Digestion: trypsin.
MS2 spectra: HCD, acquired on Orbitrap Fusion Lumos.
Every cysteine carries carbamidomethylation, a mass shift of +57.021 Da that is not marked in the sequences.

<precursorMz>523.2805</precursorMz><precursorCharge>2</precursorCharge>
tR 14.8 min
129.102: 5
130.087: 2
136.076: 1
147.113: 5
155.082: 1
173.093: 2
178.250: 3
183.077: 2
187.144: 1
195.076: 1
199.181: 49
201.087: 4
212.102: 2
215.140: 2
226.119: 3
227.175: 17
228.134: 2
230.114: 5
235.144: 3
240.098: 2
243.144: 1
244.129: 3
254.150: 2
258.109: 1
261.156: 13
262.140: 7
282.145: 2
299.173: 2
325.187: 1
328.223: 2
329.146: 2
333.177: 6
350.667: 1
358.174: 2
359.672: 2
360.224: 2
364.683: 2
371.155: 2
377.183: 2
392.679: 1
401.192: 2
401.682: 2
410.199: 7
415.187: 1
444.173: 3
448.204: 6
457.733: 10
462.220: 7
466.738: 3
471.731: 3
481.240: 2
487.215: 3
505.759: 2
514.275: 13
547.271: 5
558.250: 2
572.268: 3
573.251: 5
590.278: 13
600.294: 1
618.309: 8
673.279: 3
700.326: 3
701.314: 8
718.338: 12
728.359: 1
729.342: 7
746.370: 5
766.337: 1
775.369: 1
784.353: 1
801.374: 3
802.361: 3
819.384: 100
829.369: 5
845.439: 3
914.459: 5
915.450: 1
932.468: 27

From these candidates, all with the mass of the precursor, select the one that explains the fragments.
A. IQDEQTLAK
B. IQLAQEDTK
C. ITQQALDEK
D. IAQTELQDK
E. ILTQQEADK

Answer: E
Series b and y, matched ions: 3 for A, 3 for B, 4 for C, 4 for D and 13 for E.

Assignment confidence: 99%
Labelled peaks: 147.113 is y1 | 262.140 is y2 | 333.177 is y3 | 462.220 is y4 | 590.278 is y5 | 718.338 is y6 | 359.672 is y6²⁺ | 819.384 is y7 | 410.199 is y7²⁺ | 932.468 is y8 | 466.738 is y8²⁺ | 227.175 is b2 | 328.223 is b3 | 129.102 is y1-H2O | 130.087 is y1-NH3 | 244.129 is y2-H2O | 572.268 is y5-H2O | 573.251 is y5-NH3 | 700.326 is y6-H2O | 701.314 is y6-NH3 | 350.667 is y6-H2O²⁺ | 801.374 is y7-H2O | 802.361 is y7-NH3 | 401.192 is y7-H2O²⁺ | 401.682 is y7-NH3²⁺ | 914.459 is y8-H2O | 915.450 is y8-NH3 | 457.733 is y8-H2O²⁺ | 199.181 is a2 | 514.275 is prec-H2O²⁺ | 187.144 is internal LT-CO | 212.102 is internal TQ-H2O | 215.140 is internal LT | 230.114 is internal TQ | 240.098 is internal QE-H2O | 258.109 is internal QE | 329.146 is internal QEA | 358.174 is internal TQQ | 444.173 is internal QEAD | 487.215 is internal TQQE
Another precursor seems to contribute: EAVQAVGEDK/2 at m/z 523.26, with 201.087 is b2 | 448.204 is y4 | 547.271 is y5 | 618.309 is y6 | 746.370 is y7 | 845.439 is y8